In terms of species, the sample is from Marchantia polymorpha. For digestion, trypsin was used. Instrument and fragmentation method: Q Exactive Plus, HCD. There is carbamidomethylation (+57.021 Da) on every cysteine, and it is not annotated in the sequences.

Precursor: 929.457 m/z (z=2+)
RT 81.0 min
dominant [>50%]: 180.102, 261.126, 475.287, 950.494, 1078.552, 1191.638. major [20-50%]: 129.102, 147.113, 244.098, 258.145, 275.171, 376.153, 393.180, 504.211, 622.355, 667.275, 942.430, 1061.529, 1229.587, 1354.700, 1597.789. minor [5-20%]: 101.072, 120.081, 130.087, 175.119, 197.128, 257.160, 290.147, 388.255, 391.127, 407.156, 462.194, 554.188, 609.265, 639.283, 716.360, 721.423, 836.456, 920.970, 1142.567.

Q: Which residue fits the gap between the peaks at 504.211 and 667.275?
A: The gap equals 163.064 and corresponds to tyrosine (Y), which has a residue mass of 163.063.

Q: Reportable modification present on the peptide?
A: Yes, as follows: oxidation on M2.

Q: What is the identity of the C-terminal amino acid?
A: Lysine (K)

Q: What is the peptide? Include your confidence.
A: LM[Oxidation]DQYLQNDVFSIQK
Probability correct: 0.99
Alternative assignments: none close

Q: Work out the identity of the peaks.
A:
m/z 101.072: imm(Q)
m/z 120.081: imm(F)
m/z 129.102: y1-H2O
m/z 130.087: y1-NH3
m/z 147.113: y1
m/z 197.128: b2-CH4SO
m/z 257.160: y2-H2O
m/z 258.145: y2-NH3
m/z 261.126: b2
m/z 275.171: y2
m/z 376.153: b3
m/z 388.255: y3
m/z 391.127: internal M[Oxidation]DQ
m/z 407.156: internal DQY
m/z 475.287: y4
m/z 504.211: b4
m/z 554.188: internal M[Oxidation]DQY
m/z 622.355: y5
m/z 639.283: a5
m/z 667.275: b5
m/z 716.360: b6-CH4SO
m/z 721.423: y6
m/z 836.456: y7
m/z 950.494: y8
m/z 1061.529: y9-NH3
m/z 1078.552: y9
m/z 1191.638: y10
m/z 1354.700: y11
m/z 1597.789: y13

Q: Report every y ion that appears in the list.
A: y1, y2, y3, y4, y5, y6, y7, y8, y9, y10, y11 and y13.

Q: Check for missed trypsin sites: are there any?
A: It has none.